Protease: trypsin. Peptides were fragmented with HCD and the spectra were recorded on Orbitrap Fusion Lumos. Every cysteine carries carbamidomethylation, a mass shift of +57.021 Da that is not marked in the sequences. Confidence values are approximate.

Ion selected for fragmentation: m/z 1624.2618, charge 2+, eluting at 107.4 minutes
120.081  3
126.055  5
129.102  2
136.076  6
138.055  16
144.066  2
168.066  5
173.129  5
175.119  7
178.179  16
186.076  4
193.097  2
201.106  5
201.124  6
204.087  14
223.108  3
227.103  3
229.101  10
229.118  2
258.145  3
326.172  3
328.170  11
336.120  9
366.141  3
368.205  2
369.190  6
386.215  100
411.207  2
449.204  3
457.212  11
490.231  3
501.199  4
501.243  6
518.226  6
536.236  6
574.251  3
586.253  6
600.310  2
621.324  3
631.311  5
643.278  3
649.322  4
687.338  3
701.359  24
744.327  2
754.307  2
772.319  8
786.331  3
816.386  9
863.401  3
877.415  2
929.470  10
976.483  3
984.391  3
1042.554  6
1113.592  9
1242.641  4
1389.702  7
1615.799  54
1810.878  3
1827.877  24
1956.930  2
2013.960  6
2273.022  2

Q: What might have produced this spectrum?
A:
* SLGYDLPMVEEGEPDPEFEAILDTVDPNR | 99%

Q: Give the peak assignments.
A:
175.119 y1
386.215 y3
501.243 y4
600.310 y5
701.359 y6
816.386 y7
929.470 y8
1042.554 y9
1113.592 y10
1242.641 y11
1389.702 y12
1615.799 y14
1827.877 y16
1956.930 y17
2013.960 y18
201.124 b2
258.145 b3
536.236 b5
649.322 b6
877.415 b8
976.483 b9
368.205 y3-H2O
369.190 y3-NH3
518.226 b5-H2O
631.311 b6-H2O
173.129 a2
621.324 a6
201.106 internal-PM-CO
227.103 internal-EP
229.101 internal-PM
229.118 internal-DL
326.172 internal-DLP
328.170 internal-PMV
336.120 internal-GYD
449.204 internal-LGYD
457.212 internal-DLPM
574.251 internal-PEFEA
586.253 internal-PMVEE
643.278 internal-PMVEEG
687.338 internal-PEFEAI
120.081 immonium F
136.076 immonium Y

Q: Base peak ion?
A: That's y3 at m/z 386.215, in other words the last 3 residues (PNR), charge 1+.

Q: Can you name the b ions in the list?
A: b2, b3, b5, b6, b8 and b9.